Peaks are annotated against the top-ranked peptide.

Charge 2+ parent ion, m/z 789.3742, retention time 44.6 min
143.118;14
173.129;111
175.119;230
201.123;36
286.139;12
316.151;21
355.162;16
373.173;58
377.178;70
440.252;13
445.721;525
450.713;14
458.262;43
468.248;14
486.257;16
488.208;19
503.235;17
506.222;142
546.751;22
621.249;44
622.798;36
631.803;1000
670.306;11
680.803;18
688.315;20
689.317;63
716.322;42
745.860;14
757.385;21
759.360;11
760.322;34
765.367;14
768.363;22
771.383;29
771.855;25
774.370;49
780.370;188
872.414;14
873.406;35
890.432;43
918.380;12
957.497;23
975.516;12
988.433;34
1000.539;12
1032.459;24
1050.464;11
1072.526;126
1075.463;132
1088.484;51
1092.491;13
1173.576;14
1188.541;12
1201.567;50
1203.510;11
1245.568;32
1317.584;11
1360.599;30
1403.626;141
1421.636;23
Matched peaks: y1 at 175.119 | y3 at 377.178 | y4 at 506.222 | y5 at 621.249 | y7 at 890.432 | y7(2+) at 445.721 | y8(2+) at 503.235 | y9 at 1092.491 | y9(2+) at 546.751 | y11(2+) at 631.803 | y12(2+) at 689.317 | y13(2+) at 745.860 | b2 at 201.123 | b3 at 316.151 | b4 at 373.173 | b5 at 486.257 | b7 at 688.315 | b9 at 957.497 | b10 at 1072.526 | b11 at 1201.567 | b13 at 1403.626 | y4-18 at 488.208 | y6-17 at 760.322 | y7-17 at 873.406 | y8-17 at 988.433 | y9-17 at 1075.463 | y10-17 at 1188.541 | y11-17 at 1245.568 | y11-18(2+) at 622.798 | y12-17 at 1360.599 | y12-17(2+) at 680.803 | b4-18 at 355.162 | b5-18 at 468.248 | b7-18 at 670.306 | a2 at 173.129 | a5 at 458.262 | a11 at 1173.576 | precursor-18(2+) at 780.370 | int LDG at 286.139
Plausible peptides: {"SLDGISDIRDESDR": 0.99}
Mods: none | Intensity explained: 89% | Bonds covered: 11 of 13 | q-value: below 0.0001 | Measured neutral mass: 1576.734 Da | Order not fixed by the main ion series: I8-R9, S12-D13

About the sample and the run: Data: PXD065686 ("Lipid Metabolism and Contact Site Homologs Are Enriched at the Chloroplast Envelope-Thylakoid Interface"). This sample is of Lathyrus oleraceus origin. The study asks how lipids move from the chloroplast envelope to the thylakoid membrane, testing for direct membrane contacts. Pea chloroplast membranes were split into inner envelope and thylakoid fractions and then separated on continuous sucrose gradients. Serial gradient fractions were profiled by proteomics to find proteins enriched in an intermediate-density membrane population. Recorded for this sample: material: chloroplast membrane fraction; extract: sucrose gradient membrane fraction, in-gel tryptic digest. Protease for the digest: trypsin. The instrument used was Orbitrap Eclipse.